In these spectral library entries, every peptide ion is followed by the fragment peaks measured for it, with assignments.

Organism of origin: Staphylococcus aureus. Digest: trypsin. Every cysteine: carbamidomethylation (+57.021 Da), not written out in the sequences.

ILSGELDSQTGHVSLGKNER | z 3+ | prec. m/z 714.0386
153.004 | 10
175.119 | 5 (y1)
177.004 | 6
178.053 | 7
195.014 | 73
197.010 | 27
199.181 | 68 (a2)
210.025 | 6
227.175 | 24 (b2)
271.141 | 9
274.103 | 10 (int SGE)
304.161 | 6 (y2)
314.207 | 5 (b3)
328.999 | 6
330.996 | 7
347.011 | 20
349.007 | 23
387.187 | 8 (int LSGE)
603.319 | 12 (y5)
655.294 | 5
706.866 | 22 (y13²⁺)
716.409 | 5 (y6)
764.378 | 19 (y14²⁺)
784.328 | 10
803.437 | 24 (y7)
820.920 | 19 (y15²⁺)
885.443 | 8 (y16²⁺)
897.412 | 5
902.503 | 9 (y8)
913.954 | 16 (y17²⁺)
914.454 | 20 (y17²⁺ iso1)
948.462 | 10 (y18-H2O²⁺)
957.469 | 100 (y18²⁺)
1011.459 | 6
1012.426 | 5
1014.013 | 16 (y19²⁺)
1096.578 | 10 (y10)
1111.494 | 5
1158.526 | 15
1197.634 | 10 (y11)
Match confidence: 0.99